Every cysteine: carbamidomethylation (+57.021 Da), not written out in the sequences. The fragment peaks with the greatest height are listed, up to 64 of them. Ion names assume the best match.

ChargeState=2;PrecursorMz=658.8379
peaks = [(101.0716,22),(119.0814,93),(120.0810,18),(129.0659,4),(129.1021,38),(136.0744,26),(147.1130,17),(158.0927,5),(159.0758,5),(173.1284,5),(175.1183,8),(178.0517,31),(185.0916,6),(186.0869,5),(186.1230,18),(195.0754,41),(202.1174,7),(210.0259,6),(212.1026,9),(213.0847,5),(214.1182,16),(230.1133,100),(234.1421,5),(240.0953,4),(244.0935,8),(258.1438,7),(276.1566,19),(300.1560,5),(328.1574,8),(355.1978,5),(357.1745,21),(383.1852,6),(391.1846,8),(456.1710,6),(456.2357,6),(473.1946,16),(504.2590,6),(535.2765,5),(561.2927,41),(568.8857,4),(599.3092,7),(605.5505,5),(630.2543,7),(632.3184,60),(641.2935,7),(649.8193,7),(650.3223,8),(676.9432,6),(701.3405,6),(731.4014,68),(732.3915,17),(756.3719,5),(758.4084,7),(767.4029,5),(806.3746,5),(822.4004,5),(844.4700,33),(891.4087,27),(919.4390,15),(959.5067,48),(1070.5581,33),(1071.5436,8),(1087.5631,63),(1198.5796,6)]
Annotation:
* 147.11 = y1+
* 276.16 = y2+
* 391.18 = y3+
* 504.26 = y4+
* 561.29 = y5+
* 632.32 = y6+
* 731.40 = y7+
* 844.47 = y8+
* 959.51 = y9+
* 1087.56 = y10+
* 230.11 = b2+
* 473.19 = b4+
* 129.10 = y1-H2O+
* 258.14 = y2-H2O+
* 535.28 = y10-H2O++
* 1198.58 = y11-NH3+
* 599.31 = y11-H2O++
* 212.10 = b2-H2O+
* 213.08 = b2-NH3+
* 456.17 = b4-NH3+
* 202.12 = a2+
* 650.32 = precursor-NH3++
* 129.07 = internal AG
* 244.09 = internal QD
* 357.17 = internal QDI
* 101.07 = imm(Q)
Candidates, best first:
* TQQDIVAGLDEK: 99%
Chemical formula: C55H93N15O22; Calculated monoisotopic mass: 1315.6620 Da; Mass error: -0.5 ppm; Explained intensity: 56%; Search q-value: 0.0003; Protein: Sporulation protein YdcC (ydcC, P96619); Protein positions: 28-39; Taxon: Bacillus subtilis; Observed mass: 1315.661 Da

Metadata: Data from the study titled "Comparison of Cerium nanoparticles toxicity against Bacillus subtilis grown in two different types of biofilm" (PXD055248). Biological source: Bacillus subtilis. The sample: strain: NCIB3610. Digestion of the proteins employed trypsin. Instrument = Q Exactive.